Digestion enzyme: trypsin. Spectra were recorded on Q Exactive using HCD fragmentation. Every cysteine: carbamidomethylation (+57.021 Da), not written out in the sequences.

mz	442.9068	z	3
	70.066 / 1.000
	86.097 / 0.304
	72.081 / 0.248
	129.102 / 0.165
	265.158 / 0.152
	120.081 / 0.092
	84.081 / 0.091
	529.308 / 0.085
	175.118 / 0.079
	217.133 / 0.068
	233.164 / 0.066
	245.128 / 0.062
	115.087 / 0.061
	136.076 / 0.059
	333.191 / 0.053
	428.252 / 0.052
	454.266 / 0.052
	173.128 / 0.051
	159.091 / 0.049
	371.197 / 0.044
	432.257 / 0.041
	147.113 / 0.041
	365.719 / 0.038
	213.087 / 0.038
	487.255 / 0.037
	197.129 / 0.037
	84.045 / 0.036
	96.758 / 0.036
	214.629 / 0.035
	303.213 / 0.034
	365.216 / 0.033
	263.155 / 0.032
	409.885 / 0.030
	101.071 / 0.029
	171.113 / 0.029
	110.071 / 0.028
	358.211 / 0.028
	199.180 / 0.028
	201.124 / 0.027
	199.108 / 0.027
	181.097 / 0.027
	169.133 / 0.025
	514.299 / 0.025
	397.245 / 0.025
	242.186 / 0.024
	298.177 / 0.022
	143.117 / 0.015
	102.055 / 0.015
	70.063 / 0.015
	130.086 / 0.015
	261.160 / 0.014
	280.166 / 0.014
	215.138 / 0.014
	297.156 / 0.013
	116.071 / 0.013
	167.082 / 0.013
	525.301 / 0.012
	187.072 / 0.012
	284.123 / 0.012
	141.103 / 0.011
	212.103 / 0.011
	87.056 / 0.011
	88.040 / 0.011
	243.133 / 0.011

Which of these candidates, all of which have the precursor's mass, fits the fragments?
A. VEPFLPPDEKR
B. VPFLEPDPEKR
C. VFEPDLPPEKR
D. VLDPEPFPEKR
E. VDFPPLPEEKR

(B)
In terms of matched b and y ions, the counts are 4 for A, 7 for B, 5 for C, 5 for D and 3 for E.

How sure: near certain
Fragment matches: 175.118 y1; 303.213 y2; 432.257 y3; 529.308 y4; 265.158 y4^2; 371.197 y6^2; 409.885 y10^3; 197.129 b2; 169.133 a2; 213.087 internal PD; 215.138 internal LE-CO; 217.133 internal PF-CO; 233.164 internal FL-CO; 243.133 internal LE; 245.128 internal PF; 261.160 internal FL; 358.211 internal PFL; 487.255 internal PFLE; 70.066 immonium P; 72.081 immonium V; 84.045 immonium E-H2O; 84.081 immonium K-NH3; 86.097 immonium L/I; 88.040 immonium D; 102.055 immonium E; 120.081 immonium F